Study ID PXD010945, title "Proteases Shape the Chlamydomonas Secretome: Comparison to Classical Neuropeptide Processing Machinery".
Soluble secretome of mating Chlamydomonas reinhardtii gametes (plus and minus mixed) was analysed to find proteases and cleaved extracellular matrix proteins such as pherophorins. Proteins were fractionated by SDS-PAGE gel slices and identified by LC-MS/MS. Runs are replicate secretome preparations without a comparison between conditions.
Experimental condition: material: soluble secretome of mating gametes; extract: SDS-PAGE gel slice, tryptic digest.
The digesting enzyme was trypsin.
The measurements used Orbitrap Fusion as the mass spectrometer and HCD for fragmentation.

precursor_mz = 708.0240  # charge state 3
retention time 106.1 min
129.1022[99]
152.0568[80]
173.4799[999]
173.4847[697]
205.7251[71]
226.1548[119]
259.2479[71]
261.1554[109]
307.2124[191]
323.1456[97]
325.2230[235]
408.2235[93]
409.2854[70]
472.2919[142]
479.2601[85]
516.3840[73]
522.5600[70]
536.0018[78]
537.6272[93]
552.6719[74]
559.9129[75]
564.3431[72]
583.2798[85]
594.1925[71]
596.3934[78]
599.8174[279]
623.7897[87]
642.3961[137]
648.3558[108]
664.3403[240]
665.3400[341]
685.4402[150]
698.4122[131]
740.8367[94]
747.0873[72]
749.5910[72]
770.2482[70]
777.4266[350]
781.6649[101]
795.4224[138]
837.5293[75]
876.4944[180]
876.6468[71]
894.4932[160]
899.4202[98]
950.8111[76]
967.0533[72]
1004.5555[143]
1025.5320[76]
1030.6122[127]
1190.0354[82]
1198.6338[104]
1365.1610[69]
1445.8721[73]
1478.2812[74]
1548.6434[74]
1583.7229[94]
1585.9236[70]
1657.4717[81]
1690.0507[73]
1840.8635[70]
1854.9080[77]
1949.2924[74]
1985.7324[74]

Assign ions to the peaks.
261.16 y3 +GGK
408.22 y4 +F
479.26 y5 +A
664.34 y7 +GQ
777.43 y8 +L
876.49 y9 +V
1004.56 y10 +Q
1198.63 y12 +GH
599.82 y12^2
665.34 y13^2 +M
740.84 y14^2 +C(triox)
899.42 y17^2 +FGI
226.15 b2 +KP
325.22 b3 +V
472.29 b4 +F
642.40 b6 +GI
623.79 b11^2
129.10 y1-H2O
307.21 b3-H2O
323.15 internal GHQ

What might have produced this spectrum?
KPVFGIC(triox)MGHQVLGQAFGGK - fairly confident

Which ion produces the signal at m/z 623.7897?
m/z 623.7897: b11^2, the first 11 residues (KPVFGICMGHQ), charge 2+.

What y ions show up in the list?
y3, y4, y5, y7, y8, y9, y10, y12, y13, y14 and y17.

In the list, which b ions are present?
b2, b3, b4, b6 and b11.